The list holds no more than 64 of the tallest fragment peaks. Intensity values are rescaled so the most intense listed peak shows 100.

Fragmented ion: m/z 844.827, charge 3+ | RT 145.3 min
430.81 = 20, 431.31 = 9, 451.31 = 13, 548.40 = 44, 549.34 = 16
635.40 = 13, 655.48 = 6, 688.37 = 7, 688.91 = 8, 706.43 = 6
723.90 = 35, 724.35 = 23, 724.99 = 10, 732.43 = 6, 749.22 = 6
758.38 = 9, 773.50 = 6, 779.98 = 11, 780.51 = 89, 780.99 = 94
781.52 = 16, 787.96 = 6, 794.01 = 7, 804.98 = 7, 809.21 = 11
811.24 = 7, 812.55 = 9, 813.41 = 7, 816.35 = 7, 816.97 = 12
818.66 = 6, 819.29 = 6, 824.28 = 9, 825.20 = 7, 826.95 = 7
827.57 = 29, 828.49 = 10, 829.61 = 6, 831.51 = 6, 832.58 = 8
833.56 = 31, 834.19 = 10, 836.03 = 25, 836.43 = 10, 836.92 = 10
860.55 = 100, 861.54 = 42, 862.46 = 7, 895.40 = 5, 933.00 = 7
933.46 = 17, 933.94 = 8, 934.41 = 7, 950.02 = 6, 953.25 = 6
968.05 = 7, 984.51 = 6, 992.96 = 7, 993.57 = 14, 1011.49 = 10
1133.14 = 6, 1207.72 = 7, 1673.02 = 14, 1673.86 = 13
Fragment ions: 451.31 = y1; 548.40 = y2; 635.40 = y3; 706.43 = y4; 860.55 = y6; 430.81 = y6²⁺; 1207.72 = b8; 723.90 = b11²⁺; 780.51 = b12²⁺; 1673.02 = b13; 836.03 = y14-H2O²⁺; 827.57 = b5-NH3; 549.34 = y2+i; 828.49 = b5-NH3+i; 861.54 = y6+i; 1673.86 = b13+i
Call: (+304.21)-LQANLTFDPAALLPGASPK(+304.21) - fairly high
Formula: C104[13C]14H192N24[15N]4O32 | Matched intensity: 48% | Protein: CapZ-interacting protein (RCSD1, Q6JBY9) | Taxon: Homo sapiens | Neutral mass: 2531.459 Da

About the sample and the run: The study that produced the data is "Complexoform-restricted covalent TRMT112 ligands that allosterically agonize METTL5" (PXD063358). The sample comes from Homo sapiens. Ramos cells treated with competitors (50 µM, 3 h) then alkyne probes (10 µM, 1 h); lysate click-conjugated to biotin-azide, streptavidin-enriched, on-bead trypsin digest, TMT labelled, fractionated; C18 nanoLC, Orbitrap MS3-based TMT quantification. Conditions of this sample: strain: Ramos; material: cells; extract: streptavidin enrichment of probe-labelled proteins (protein-directed ABPP); method: TMT multiplex, MS3, Orbitrap; multiplexed conditions: DMSO or competitors FWG-1A, FWG-1B, FWG-2A, FWG-2B (50 µM, 3 h) followed by alkyne probes FWG-3A, FWG-3B, FWG-4A, FWG-4B (10 µM, 1 h); fraction: 01. Cleavage enzyme: trypsin. The experiment used CID for fragmentation. Fragment tolerance: 0.5 m/z.